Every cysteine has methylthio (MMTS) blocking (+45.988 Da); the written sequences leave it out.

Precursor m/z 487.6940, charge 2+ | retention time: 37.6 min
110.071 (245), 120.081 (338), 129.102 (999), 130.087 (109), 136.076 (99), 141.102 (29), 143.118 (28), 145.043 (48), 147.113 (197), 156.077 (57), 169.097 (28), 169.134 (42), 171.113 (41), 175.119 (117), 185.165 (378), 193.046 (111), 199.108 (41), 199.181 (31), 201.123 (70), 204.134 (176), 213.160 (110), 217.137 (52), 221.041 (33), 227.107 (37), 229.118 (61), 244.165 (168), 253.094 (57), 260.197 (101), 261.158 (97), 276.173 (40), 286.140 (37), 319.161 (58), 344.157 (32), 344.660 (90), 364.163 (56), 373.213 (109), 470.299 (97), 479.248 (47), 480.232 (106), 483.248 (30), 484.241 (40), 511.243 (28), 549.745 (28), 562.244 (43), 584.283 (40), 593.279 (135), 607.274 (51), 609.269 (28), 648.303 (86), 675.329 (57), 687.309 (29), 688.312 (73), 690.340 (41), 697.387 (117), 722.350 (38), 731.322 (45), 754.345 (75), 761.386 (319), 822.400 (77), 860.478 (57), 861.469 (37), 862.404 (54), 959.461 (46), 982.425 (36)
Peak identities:
120.08,imm(F)
129.10,y1-H2O
130.09,y1-NH3
147.11,y1
193.05,a2
221.04,b2
244.17,y2
607.27,y5
690.34,y6-CH4SO
754.35,y6
Peptide: ACFTM[+15.9949]DPK (confidence 95%)
Modified residues: oxidation on M5 | Molecular formula: C40H63N9O13S3 | Calculated monoisotopic mass: 973.3707 Da | Precursor mass error: +2.8 ppm | Explained intensity: 34% | Observed mass: 973.373 Da | Residues the ladder does not order: A1-C2, T4-D6

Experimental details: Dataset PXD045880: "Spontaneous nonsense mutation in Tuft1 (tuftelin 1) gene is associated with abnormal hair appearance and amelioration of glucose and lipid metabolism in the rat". Organism(s): Rattus norvegicus. Experimental condition: strain: BXH6 recombinant inbred; material: liver; genotype: wild type. Enzymatic digestion was performed using trypsin. Run on Orbitrap Exploris 480, fragmented with HCD.